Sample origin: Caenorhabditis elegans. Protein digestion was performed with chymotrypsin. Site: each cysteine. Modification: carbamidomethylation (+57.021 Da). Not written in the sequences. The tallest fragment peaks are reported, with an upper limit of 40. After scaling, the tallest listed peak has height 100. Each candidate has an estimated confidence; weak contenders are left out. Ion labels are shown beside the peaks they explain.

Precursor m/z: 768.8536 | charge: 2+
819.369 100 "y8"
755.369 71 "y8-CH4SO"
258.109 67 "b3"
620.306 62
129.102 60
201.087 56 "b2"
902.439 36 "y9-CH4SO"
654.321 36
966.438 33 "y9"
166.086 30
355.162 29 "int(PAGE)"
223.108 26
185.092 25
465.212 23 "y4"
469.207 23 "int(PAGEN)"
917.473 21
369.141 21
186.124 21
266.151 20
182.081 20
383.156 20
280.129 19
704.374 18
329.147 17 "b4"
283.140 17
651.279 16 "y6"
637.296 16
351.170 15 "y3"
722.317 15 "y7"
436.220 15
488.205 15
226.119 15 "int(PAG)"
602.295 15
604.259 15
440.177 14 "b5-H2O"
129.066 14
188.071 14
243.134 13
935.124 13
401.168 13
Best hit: AEGAELFPAGENGKM[Oxidation] [firm, 99%]
Mods: oxidation on M15
Formula: C65H101N17O24S
Monoisotopic mass: 1535.6926 Da
Precursor mass error: +0.0 ppm
Intensity explained: 49%
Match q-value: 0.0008
Protein match: NADP-dependent oxidoreductase domain-containing protein (CELE_Y39G8B.1, Q9NAI5)
Position in protein: 117-131
Organism: Caenorhabditis elegans
Measured neutral mass: 1535.693 Da
Order taken from the database: A1-E2, E5-L6, G10-E11, G13-M15